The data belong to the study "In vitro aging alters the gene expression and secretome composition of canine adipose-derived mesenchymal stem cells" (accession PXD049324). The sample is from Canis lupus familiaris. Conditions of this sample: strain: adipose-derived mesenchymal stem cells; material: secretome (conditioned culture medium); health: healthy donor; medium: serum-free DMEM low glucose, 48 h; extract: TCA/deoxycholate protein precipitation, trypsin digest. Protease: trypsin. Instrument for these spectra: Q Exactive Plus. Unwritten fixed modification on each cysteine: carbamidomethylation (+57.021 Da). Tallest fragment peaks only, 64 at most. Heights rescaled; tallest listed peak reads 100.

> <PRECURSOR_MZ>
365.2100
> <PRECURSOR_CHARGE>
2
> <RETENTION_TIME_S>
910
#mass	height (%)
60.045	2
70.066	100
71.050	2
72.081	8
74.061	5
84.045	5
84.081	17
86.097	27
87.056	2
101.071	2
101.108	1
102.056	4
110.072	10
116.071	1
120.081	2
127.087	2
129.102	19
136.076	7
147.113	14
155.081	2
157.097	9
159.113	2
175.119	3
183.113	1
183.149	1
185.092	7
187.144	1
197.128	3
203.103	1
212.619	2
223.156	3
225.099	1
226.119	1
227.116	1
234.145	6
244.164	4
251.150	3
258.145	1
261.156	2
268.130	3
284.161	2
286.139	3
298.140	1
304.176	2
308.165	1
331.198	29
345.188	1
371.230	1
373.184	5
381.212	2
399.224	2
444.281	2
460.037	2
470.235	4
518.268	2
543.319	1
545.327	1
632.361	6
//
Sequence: PSTLPSK
P(correct): 99%
Molecular formula: C32H56N8O11 | Precursor mass error: -1.9 ppm | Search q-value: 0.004 | Observed mass: 728.405 Da | Residues the ladder does not order: none
Interpreted peaks:
immonium S: 60.05
immonium P: 70.07
immonium T: 74.06
immonium K-NH3: 84.08
immonium L/I: 86.10
immonium K: 101.11
y1-H2O: 129.10
y1: 147.11
a2: 157.10
b2: 185.09
y2: 234.15
a3: 258.15
b3-H2O: 268.13
b3: 286.14
y3: 331.20
a4: 371.23
b4-H2O: 381.21
b4: 399.22
y4: 444.28
y5: 545.33
y6: 632.36